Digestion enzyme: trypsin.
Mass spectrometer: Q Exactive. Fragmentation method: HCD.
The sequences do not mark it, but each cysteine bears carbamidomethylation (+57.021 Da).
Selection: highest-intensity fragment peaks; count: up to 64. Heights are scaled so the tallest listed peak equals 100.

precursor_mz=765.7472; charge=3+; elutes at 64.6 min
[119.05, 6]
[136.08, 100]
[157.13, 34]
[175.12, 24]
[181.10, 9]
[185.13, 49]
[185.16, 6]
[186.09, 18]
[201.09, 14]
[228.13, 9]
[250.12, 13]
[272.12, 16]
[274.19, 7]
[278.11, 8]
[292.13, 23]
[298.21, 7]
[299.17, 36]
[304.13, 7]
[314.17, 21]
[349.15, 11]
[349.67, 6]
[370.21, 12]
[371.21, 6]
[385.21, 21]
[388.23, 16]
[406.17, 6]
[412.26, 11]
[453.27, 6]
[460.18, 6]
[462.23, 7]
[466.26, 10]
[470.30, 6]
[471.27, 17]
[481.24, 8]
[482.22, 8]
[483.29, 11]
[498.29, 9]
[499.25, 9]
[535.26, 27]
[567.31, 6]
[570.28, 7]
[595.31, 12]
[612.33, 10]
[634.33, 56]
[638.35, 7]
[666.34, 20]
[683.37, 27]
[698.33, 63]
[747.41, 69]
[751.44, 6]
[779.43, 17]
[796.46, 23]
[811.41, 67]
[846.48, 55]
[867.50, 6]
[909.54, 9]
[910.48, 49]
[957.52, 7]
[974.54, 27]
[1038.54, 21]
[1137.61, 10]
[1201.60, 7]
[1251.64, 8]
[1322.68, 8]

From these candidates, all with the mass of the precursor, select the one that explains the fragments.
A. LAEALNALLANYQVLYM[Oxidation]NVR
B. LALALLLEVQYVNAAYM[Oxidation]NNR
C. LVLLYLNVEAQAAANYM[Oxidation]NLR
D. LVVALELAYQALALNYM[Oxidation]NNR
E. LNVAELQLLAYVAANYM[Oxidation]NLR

The peptide is LAEALNALLANYQVLYM[Oxidation]NVR (A).

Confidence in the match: almost certain, 99%
Peak identities:
  175.12 y1+ +R
  274.19 y2+ +V
  388.23 y3+ +N
  535.26 y4+ +M[Oxidation]
  698.33 y5+ +Y
  349.67 y5++
  811.41 y6+ +L
  910.48 y7+ +V
  1038.54 y8+ +Q
  1201.60 y9+ +Y
  185.13 b2+ +LA
  314.17 b3+ +E
  385.21 b4+ +A
  498.29 b5+ +L
  612.33 b6+ +N
  683.37 b7+ +A
  796.46 b8+ +L
  909.54 b9+ +L
  371.21 y3-NH3+
  471.27 y4-CH4SO+
  634.33 y5-CH4SO+
  747.41 y6-CH4SO+
  846.48 y7-CH4SO+
  974.54 y8-CH4SO+
  1137.61 y9-CH4SO+
  1251.64 y10-CH4SO+
  1322.68 y11-CH4SO+
  595.31 b6-NH3+
  666.34 b7-NH3+
  779.43 b8-NH3+
  157.13 a2+
  470.30 a5+
  186.09 int(NA)
  201.09 int(AE)
  228.13 int(LN)
  250.12 int(NY-CO)
  272.12 int(AEA)
  278.11 int(NY)
  292.13 int(YQ)
  298.21 int(ALL)
  299.17 int(ALN)
  349.15 int(ANY)
  370.21 int(ALNA)
  406.17 int(NYQ)
  412.26 int(LNAL)
  462.23 int(LANY)
  136.08 Y immonium